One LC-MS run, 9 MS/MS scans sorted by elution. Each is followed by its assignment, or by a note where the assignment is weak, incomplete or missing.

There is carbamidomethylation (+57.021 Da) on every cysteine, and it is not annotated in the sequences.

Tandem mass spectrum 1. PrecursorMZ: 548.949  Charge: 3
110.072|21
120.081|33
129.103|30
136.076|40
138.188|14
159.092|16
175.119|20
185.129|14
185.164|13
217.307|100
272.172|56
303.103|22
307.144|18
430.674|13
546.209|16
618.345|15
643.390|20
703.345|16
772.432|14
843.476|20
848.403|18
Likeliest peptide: unidentified

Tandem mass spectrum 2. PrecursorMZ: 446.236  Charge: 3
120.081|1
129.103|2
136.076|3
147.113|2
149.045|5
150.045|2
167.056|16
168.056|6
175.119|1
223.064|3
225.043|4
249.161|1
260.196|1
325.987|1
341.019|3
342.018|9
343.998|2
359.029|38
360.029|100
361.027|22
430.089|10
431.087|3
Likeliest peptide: KTTYHTMVDLK
Confidence in the match: 0.45
Close rivals: something unlisted (confidence 0.55)
Fragment matches: y(1)-H2O = 129.103, immonium Y = 136.076, y(1) = 147.113, y(2) = 260.196

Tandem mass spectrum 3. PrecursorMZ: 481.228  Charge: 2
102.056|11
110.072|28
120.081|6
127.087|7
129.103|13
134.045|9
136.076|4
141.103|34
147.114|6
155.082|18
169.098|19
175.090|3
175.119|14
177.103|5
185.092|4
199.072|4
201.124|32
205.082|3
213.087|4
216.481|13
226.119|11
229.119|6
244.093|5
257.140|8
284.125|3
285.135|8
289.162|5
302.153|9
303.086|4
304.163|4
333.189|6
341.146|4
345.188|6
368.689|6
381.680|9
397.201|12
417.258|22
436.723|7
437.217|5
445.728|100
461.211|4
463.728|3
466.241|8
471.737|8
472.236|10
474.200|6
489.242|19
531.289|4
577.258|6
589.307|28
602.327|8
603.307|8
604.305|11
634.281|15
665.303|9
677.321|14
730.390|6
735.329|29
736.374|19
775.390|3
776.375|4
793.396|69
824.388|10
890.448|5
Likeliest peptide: no reliable match

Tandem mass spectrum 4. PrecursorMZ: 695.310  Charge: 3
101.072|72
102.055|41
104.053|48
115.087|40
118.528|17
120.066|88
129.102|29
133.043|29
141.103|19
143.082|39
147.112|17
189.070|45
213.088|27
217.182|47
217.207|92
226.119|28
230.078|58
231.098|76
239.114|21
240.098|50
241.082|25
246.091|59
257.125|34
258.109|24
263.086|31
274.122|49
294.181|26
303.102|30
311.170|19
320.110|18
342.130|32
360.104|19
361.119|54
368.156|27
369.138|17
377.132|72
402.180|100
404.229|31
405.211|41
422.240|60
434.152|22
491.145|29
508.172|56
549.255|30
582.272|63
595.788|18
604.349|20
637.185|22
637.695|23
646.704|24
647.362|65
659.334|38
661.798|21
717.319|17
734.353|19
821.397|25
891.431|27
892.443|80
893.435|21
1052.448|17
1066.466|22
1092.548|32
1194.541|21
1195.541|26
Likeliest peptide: unknown

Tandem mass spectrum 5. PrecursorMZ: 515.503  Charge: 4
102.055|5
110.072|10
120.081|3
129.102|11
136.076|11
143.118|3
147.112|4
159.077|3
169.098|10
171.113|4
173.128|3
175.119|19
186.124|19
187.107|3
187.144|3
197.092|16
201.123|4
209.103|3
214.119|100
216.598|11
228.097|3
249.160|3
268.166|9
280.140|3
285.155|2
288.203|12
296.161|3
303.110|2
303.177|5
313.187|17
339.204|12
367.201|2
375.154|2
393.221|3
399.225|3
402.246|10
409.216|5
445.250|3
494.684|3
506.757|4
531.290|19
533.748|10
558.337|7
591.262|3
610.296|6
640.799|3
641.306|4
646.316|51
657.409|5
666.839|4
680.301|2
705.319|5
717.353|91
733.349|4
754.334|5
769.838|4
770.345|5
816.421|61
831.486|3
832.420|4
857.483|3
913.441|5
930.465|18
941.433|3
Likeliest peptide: HAALKEEVDQREEDYAR
Confidence in the match: 0.90
Fragment matches: immonium E = 102.055, immonium H = 110.072, immonium Y = 136.076, y(1) = 175.119, b(2) = 209.103, b(3) = 280.140, b(4) = 393.221, y(3) = 409.216, y(8)++ = 533.748, y(9)++ = 591.262, y(10)++ = 640.799, y(16)+++ = 641.306, y(11)++ = 705.319, y(12)++ = 769.838, y(12)++ isotope = 770.345
Looks chimeric with: VNVADEVQR/2 at m/z 515.27, with b(2) = 214.119, y(2) = 303.177, b(3) = 313.187, y(3) = 402.246, y(4) = 531.290, y(5) = 646.316, y(6) = 717.353, y(7) = 816.421, y(8) = 930.465

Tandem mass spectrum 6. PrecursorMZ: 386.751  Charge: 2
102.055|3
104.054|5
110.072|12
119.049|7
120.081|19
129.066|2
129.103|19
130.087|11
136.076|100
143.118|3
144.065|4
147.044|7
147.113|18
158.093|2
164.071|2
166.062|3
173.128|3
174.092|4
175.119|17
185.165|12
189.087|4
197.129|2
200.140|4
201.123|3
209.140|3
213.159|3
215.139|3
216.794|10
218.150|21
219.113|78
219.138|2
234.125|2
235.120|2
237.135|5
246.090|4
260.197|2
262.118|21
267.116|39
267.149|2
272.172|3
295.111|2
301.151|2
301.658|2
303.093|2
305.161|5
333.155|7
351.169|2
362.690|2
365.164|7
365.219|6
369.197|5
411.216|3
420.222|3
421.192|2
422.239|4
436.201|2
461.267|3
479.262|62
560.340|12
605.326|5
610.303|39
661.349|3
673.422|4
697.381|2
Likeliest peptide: VIVNSLK
Confidence in the match: 0.70
Close rivals: something unlisted (confidence 0.30)
Fragment matches: y(1)-H2O = 129.103, y(1)-NH3 = 130.087, y(1) = 147.113, a(2) = 185.165, b(2) = 213.159, y(2) = 260.197, y(4) = 461.267, y(5) = 560.340, y(6) = 673.422

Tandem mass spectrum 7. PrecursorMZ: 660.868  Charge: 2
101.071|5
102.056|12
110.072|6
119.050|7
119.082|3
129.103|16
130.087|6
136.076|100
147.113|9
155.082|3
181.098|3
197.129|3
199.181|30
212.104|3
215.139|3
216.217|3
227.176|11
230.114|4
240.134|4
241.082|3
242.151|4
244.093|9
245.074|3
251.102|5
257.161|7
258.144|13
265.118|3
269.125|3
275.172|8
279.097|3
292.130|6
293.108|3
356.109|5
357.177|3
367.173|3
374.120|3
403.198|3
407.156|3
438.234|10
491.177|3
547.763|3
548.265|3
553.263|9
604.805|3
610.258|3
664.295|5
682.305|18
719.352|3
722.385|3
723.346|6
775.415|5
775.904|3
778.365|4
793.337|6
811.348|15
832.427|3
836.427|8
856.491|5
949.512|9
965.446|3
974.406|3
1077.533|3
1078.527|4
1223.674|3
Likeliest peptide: unidentified

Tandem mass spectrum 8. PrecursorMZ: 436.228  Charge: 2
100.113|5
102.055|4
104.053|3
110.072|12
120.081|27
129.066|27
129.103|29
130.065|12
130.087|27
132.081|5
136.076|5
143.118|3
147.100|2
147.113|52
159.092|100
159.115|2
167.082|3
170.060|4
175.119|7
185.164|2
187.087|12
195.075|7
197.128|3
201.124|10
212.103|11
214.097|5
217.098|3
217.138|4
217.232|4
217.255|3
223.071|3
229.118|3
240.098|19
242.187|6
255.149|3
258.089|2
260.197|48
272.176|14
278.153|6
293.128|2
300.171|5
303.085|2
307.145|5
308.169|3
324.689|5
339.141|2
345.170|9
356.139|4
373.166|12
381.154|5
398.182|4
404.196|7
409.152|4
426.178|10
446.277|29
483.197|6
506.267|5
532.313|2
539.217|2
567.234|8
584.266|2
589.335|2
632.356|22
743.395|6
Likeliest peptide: unassigned

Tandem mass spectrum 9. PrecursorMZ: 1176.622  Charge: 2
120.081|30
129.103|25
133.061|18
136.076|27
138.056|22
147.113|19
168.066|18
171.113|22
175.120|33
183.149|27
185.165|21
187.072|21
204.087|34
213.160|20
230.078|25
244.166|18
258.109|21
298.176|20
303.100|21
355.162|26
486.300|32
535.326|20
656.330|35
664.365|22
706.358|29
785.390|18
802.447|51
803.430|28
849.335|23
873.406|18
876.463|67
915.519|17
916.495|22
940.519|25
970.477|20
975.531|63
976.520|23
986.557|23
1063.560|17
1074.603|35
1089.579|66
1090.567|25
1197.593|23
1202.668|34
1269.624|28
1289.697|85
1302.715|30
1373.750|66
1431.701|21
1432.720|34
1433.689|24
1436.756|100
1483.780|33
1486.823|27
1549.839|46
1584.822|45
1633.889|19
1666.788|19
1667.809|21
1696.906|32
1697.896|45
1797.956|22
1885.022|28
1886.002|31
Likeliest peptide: no reliable match

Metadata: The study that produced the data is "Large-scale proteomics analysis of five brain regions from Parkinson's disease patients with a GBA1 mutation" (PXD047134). Species of origin: Homo sapiens. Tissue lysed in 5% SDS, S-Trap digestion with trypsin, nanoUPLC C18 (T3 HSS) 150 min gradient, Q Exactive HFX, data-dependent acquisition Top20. Sample details: material: brain tissue; clinical group: idiopathic Parkinson's disease. For digestion, trypsin was used. Fragmentation = HCD.